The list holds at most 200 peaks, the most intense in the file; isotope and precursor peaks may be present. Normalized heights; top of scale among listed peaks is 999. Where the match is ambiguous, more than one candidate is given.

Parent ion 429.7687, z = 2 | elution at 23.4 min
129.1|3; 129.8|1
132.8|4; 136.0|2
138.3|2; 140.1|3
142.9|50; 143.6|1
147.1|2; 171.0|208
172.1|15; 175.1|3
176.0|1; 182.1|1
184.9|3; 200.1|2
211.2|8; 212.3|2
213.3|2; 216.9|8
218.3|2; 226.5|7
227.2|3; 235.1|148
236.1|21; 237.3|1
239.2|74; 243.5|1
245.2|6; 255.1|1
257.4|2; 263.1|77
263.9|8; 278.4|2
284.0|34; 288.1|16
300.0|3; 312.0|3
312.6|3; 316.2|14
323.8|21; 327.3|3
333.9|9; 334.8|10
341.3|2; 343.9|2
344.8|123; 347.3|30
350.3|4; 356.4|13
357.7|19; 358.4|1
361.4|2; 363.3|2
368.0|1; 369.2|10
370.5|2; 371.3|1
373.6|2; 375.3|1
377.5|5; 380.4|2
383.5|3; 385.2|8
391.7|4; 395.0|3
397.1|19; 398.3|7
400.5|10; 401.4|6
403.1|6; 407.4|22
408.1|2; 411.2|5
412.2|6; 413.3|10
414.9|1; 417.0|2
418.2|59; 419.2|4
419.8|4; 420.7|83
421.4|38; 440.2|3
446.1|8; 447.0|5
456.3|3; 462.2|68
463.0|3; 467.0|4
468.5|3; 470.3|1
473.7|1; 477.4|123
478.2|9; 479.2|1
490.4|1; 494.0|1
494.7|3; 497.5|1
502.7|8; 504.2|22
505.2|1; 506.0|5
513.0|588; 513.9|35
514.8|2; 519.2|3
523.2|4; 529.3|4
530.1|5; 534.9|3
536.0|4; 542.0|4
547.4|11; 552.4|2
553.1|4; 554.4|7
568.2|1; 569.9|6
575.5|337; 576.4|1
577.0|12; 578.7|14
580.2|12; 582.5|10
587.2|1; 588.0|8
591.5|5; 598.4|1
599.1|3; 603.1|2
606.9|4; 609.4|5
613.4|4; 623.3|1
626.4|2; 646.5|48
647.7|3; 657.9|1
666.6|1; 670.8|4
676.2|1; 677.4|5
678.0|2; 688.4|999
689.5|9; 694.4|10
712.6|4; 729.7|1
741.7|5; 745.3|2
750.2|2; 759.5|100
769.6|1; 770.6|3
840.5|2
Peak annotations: 347.3 y3 +TVK; 462.2 y4 +D; 575.5 y5 +I; 688.4 y6 +I; 344.8 y6++; 759.5 y7 +A; 171.0 b2 +VA; 284.0 b3 +I; 142.9 a2; 420.7 p-H2O++; 576.4 y5 M+1; 689.5 y6 M+1
Match: VAIIDTVK
Confidence in the match: 99%
Calculated mass: 857.5222 Da
Precursor mass error: +0.7 ppm
Share of listed intensity explained: 52%
Bonds covered: 5 of 7
Protein match: FprA family A-type flavoprotein (fprA, A0A1F2PGH9)
Order not fixed by the main ion series: T6-K8

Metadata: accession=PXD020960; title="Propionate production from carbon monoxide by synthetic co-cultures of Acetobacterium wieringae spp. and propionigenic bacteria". Organisms in this study: Acetobacterium wieringae and Anaerotignum neopropionicum DSM 3847. Experimental condition: strain: Acetobacterium wieringae strain JM + Anaerotignum neopropionicum DSM 3847; material: cell pellet; treatment: carbon monoxide with 20 mM acetate; medium: basal medium with 1 mM formate, 0.1 g/L yeast extract, 20 mM acetate, CO/N2/CO2 (50:30:20) headspace; time: day 15; extract: SDS lysate, in-gel trypsin digest; fraction: gel slice 1. Protein digestion was performed with trypsin. Mass spectrometer LTQ Orbitrap, fragmentation CID. MS2 resolution: low (0.5 m/z tolerance).